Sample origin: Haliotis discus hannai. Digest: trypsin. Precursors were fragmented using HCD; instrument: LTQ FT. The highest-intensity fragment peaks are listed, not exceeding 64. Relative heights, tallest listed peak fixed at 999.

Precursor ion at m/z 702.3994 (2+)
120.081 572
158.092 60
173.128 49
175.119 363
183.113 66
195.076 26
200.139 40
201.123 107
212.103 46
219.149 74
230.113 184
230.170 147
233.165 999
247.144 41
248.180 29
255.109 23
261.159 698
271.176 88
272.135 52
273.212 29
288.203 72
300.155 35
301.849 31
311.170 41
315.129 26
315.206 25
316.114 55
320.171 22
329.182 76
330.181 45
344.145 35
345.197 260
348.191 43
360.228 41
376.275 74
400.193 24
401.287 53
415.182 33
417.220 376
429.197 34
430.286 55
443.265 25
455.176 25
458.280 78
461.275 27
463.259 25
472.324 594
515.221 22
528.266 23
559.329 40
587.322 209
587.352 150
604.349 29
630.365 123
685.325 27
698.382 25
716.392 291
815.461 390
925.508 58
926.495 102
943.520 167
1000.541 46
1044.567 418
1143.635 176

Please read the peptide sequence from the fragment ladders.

The precursor's neutral mass is 1402.784 Da, given m/z 702.3994 and charge 2+.

Starting from water plus a proton (19.018), the y series reads from the C-terminus:
y1 175.119: +156.101 = R
y2 288.203: +113.084 = L/I
y3 401.287: +113.084 = L/I
y4 472.324: +71.037 = A
y5 587.352: +115.028 = D
y6 716.392: +129.040 = E
y7 815.461: +99.069 = V
y8 943.520: +128.059 = Q
y9 1044.567: +101.047 = T
y10 1143.635: +99.068 = V
Difference between MH+ and the last y ion: 260.16 = tentatively F + L/I, order unknown

b series (read from the N-terminus; start 1.007, a proton):
b2 261.159: +260.152 = tentatively F + L/I, order unknown
b3 360.228: +99.069 = V
b4 461.275: +101.047 = T

So far the sequence reads [260.152 Da]VTQVEDALLR, with masses in place of the unread parts. L stands for leucine or isoleucine, which have the same mass.

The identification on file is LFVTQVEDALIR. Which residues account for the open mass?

LF weighs 260.152, for the gap of 260.152.
The peptide's calculated mass is 1402.782 Da.

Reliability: very high, 99%
Ion assignments: a2 at 233.165; b2 at 261.159; y4 at 472.324; imm(F) at 120.081; y9 at 1044.567; y7 at 815.461; y1 at 175.119; y6 at 716.392; TQ internal at 230.113; y10 at 1143.635; y8 at 943.520; y5 at 587.352; VT internal at 201.123; y8-NH3 at 926.495; y2-NH3 at 271.176; VTQ internal at 329.182; FV-CO internal at 219.149; y2 at 288.203; VT-H2O internal at 183.113; y1-NH3 at 158.092; y8-H2O at 925.508; EDA internal at 316.114; y3 at 401.287; VT-CO internal at 173.128; TQ-H2O internal at 212.103; FVT-H2O internal at 330.181; FVT internal at 348.191; VTQ-H2O internal at 311.170; b3 at 360.228; FV internal at 247.144; VED internal at 344.145; DAL internal at 300.155; EDAL internal at 429.197; VEDA internal at 415.182; b4 at 461.275; b4-H2O at 443.265; y8-H2O^2+ at 463.259; y6-H2O at 698.382